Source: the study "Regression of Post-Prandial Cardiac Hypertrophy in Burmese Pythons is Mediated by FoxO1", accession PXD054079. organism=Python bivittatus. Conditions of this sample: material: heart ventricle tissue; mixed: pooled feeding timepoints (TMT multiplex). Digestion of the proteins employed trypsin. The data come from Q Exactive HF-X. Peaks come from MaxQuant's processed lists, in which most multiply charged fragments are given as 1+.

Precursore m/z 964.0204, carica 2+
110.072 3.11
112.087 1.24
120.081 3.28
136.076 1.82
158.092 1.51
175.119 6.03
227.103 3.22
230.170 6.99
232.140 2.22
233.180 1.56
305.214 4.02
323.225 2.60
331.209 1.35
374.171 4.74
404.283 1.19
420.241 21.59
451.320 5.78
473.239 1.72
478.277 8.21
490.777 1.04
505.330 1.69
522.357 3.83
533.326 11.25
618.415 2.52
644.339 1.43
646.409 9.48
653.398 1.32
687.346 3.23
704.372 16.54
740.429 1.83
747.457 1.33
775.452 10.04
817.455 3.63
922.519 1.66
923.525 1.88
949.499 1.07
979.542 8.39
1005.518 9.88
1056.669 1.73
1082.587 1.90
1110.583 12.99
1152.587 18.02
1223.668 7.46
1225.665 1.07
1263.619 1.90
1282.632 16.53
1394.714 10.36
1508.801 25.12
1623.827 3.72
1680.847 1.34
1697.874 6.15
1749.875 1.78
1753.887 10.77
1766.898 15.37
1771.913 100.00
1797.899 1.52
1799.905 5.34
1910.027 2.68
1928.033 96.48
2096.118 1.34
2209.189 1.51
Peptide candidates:
1. [+304.2071]-DLIEFGMIPEFVGR | almost certain, 99%
Monoisotopic mass: 1926.0246 Da | Mass error: +0.9 ppm | Explained intensity: 37% | Bonds covered: 12 of 13 | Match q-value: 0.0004 | From protein: ATP-dependent clpX-like chaperone, mitochondrial (CLPX, A0A9F5MSP2) | Organism: Python bivittatus | Neutral mass: 1926.026 Da | Order not fixed by the main ion series: P9-E10
What each peak is:
110.072 3.11 none
112.087 1.24 imm R-NH3
120.081 3.28 imm F
136.076 1.82 none
158.092 1.51 y1-NH3
175.119 6.03 y1
227.103 3.22 none
230.170 6.99 none
232.140 2.22 y2
233.180 1.56 none
305.214 4.02 whole tag
323.225 2.60 none
331.209 1.35 y3
374.171 4.74 internal PEF
404.283 1.19 none
420.241 21.59 b1
451.320 5.78 none
473.239 1.72 internal PEFV
478.277 8.21 y4
490.777 1.04 none
505.330 1.69 a2
522.357 3.83 none
533.326 11.25 b2
618.415 2.52 a3
644.339 1.43 none
646.409 9.48 b3
653.398 1.32 none
687.346 3.23 y6-NH3
704.372 16.54 y6
740.429 1.83 none
747.457 1.33 a4
775.452 10.04 b4
817.455 3.63 y7
922.519 1.66 b5
923.525 1.88 b5 13C
949.499 1.07 none
979.542 8.39 b6
1005.518 9.88 y9
1056.669 1.73 none
1082.587 1.90 a7
1110.583 12.99 b7
1152.587 18.02 y10
1223.668 7.46 b8
1225.665 1.07 none
1263.619 1.90 y11-H2O
1282.632 16.53 none
1394.714 10.36 y12
1508.801 25.12 none
1623.827 3.72 none
1680.847 1.34 none
1697.874 6.15 none
1749.875 1.78 none
1753.887 10.77 none
1766.898 15.37 none
1771.913 100.00 none
1797.899 1.52 none
1799.905 5.34 none
1910.027 2.68 none
1928.033 96.48 none
2096.118 1.34 none
2209.189 1.51 none